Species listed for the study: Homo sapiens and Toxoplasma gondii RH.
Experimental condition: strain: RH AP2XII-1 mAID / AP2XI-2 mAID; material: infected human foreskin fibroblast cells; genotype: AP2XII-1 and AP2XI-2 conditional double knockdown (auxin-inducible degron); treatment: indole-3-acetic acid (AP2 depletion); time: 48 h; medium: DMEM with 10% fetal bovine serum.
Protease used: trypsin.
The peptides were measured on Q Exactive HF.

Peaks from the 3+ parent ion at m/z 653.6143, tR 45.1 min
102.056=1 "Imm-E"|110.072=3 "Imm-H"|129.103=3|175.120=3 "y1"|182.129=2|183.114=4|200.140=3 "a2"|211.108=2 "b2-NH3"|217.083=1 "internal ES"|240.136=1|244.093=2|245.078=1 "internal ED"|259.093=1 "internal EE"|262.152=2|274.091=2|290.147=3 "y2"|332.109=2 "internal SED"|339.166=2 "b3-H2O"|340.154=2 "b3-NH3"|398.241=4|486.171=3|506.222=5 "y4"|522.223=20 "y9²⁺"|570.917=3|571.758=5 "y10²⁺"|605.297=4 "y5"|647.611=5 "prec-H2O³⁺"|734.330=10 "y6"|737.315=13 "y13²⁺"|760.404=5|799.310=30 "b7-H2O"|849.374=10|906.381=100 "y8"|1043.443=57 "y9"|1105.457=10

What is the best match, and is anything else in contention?
QVEESEDVHGDEVSEDR (prob. 0.99)

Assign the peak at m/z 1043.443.
The peak at m/z 1043.443 is assigned to y9, which represents the last 9 residues (HGDEVSEDR), charge 1+.